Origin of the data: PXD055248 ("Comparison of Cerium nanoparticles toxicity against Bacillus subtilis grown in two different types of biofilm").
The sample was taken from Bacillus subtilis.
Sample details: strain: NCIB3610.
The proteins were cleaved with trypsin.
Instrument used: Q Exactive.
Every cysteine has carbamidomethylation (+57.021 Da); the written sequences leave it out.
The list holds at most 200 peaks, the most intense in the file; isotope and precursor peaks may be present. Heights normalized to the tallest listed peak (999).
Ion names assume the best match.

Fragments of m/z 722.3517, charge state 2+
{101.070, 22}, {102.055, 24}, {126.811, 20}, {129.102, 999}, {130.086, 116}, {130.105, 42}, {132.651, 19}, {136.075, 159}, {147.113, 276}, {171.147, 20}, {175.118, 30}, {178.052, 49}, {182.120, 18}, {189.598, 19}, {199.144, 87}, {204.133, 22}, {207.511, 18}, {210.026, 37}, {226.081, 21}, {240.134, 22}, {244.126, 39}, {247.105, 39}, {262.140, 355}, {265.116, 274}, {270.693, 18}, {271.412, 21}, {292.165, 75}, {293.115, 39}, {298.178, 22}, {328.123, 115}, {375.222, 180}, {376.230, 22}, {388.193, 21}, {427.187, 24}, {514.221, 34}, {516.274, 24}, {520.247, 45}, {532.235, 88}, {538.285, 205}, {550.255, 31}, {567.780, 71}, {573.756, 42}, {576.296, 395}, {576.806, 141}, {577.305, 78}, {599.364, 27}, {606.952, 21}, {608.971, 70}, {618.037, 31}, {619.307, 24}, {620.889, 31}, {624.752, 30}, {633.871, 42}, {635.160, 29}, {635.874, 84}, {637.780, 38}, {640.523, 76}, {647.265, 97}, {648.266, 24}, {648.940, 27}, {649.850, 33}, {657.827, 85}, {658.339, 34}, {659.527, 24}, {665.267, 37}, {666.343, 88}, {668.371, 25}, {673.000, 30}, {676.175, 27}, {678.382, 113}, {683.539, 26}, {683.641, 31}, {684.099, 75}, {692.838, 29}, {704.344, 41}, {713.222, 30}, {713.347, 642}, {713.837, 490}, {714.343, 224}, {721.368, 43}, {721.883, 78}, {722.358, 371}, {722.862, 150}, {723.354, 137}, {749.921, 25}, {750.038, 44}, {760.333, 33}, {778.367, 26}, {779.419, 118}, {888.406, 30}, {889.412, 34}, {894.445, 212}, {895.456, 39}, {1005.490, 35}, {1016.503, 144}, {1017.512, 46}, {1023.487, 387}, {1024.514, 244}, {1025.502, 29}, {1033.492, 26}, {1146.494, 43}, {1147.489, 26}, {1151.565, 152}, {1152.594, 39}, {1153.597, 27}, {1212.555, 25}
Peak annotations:
147.113 → y1
262.140 → y2
375.222 → y3
538.285 → y4
666.343 → y5
779.419 → y6
894.445 → y7
1023.487 → y8
576.296 → y9^2+
657.827 → y10^2+
293.115 → b2
550.255 → b4
665.267 → b5
778.367 → b6
129.102 → y1-18
130.086 → y1-17
244.126 → y2-18
1005.490 → y8-18
567.780 → y9-17^2+
532.235 → b4-18
647.265 → b5-18
760.333 → b6-18
888.406 → b7-18
102.055 → a1
265.116 → a2
713.347 → parent-18^2+
713.837 → parent-17^2+
292.165 → internal YK
101.070 → immonium Q
136.075 → immonium Y
130.105 → y1-18 isotope
648.266 → b5-18 isotope
714.343 → parent-17^2+ isotope
895.456 → y7 isotope
Peptide candidates:
- EYKEDLQYLDK, probability 99%
Modifications: none
Molecular formula: C65H98N14O23
Calculated monoisotopic mass: 1442.6929 Da
Share of listed intensity explained: 61%
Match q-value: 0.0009
Source protein: Manganese-binding lipoprotein MntA (mntA, O34385)
Protein's organism: Bacillus subtilis
Neutral mass: 1442.689 Da
Order taken from the database: none